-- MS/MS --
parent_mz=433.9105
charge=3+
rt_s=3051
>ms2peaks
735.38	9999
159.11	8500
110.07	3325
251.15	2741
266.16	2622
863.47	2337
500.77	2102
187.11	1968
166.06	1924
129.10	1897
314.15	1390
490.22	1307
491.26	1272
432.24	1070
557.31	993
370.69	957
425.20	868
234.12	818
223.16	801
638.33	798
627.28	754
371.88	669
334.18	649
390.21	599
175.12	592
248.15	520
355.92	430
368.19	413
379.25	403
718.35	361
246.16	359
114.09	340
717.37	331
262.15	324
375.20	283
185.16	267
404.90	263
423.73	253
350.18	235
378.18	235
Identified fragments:
175.12 y_1 +R
262.15 y_2 +S
390.21 y_3 +Q
491.26 y_4 +T
638.33 y_5 +F
735.38 y_6 +P
368.19 y_6²⁺
863.47 y_7 +K
432.24 y_7²⁺
500.77 y_8²⁺ +H
334.18 y_8³⁺
557.31 y_9²⁺ +I
371.88 y_9³⁺
404.90 y_10³⁺ +V
187.11 b_2 +SV
717.37 y_6-H2O
718.35 y_6-NH3
423.73 y_7-NH3²⁺
159.11 a_2
223.16 IH-CO internal
251.15 IH internal
266.16 HK internal
379.25 IHK internal
110.07 H immonium
Best candidate: SVIHKPFTQSR (99%)
Mods: none; Elemental formula: C58H94N18O16; Share of listed intensity explained: 78%; Protein match: Ubiquitin carboxyl-terminal hydrolase 25 (USP25, Q9UHP3); Location: 516-526; Species: Homo sapiens; Observed mass: 1298.710 Da; Residues the ladder does not order: none

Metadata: Sample from Homo sapiens. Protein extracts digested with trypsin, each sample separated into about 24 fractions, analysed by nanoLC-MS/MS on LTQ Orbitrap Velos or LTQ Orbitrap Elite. For digestion, trypsin was used. These are HCD spectra.